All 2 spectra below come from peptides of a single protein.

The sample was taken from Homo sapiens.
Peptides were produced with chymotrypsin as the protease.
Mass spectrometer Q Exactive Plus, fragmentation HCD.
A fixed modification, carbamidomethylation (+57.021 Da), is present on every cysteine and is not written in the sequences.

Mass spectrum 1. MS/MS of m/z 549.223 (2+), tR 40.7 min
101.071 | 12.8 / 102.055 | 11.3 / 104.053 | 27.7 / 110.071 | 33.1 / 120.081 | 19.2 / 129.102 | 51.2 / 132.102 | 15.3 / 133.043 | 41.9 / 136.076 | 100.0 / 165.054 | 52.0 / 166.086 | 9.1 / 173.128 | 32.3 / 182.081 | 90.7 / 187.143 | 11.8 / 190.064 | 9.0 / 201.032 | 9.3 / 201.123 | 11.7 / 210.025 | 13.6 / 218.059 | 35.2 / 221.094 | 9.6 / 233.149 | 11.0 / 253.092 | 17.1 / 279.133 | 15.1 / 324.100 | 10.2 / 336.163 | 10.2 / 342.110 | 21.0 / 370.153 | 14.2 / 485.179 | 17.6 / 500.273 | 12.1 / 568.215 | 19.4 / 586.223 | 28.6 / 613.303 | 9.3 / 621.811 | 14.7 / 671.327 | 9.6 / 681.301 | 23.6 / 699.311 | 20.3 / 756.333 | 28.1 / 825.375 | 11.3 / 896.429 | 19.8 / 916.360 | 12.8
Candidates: {"TMHDTIGCY": "99%"}
Identified fragments: 104.053: Imm-M; 110.071: Imm-H; 133.043: Imm-C(cam); 136.076: Imm-Y; 182.081: y1; 190.064: int GC-CO; 218.059: int GC; 253.092: int HD; 324.100: y2-H2O; 342.110: y2; 370.153: b3; 485.179: b4; 568.215: b5-H2O; 586.223: b5; 681.301: b6-H2O; 699.311: b6; 756.333: b7; 916.360: b8

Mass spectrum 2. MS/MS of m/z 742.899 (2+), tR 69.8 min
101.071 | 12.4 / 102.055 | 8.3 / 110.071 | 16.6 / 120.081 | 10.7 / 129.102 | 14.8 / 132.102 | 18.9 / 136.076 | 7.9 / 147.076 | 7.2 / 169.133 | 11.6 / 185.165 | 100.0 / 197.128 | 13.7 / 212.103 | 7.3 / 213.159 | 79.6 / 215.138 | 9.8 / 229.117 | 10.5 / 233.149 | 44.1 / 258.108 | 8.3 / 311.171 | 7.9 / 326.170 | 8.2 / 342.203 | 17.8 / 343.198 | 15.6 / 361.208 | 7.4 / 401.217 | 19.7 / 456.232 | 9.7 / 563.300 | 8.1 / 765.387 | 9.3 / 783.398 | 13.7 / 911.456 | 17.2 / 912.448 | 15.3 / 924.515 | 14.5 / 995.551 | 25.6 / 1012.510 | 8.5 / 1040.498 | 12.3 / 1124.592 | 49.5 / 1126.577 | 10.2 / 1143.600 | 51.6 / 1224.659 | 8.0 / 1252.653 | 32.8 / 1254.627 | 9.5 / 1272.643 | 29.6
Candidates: {"IVEPSRELAEQTL": "99%"}
Identified fragments: 101.071: Imm-Q; 102.055: Imm-E; 132.102: y1; 185.165: a2; 213.159: b2; 215.138: y2-H2O; 229.117: int VE; 233.149: y2; 258.108: int EQ; 326.170: int VEP; 342.203: b3; 343.198: y3-H2O; 361.208: y3; 563.300: y10-H2O(2+); 924.515: b8; 995.551: b9; 1124.592: b10; 1126.577: y10-NH3; 1143.600: y10; 1224.659: a11; 1252.653: b11; 1254.627: y11-H2O; 1272.643: y11

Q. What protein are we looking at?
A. ATP-dependent RNA helicase DDX1 (DDX1, Q92499).

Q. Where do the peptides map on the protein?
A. TMHDTIGCY (187-195), IVEPSRELAEQTL (291-303).

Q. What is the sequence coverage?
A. The protein has 740 residues and they cover 22 of them (3%).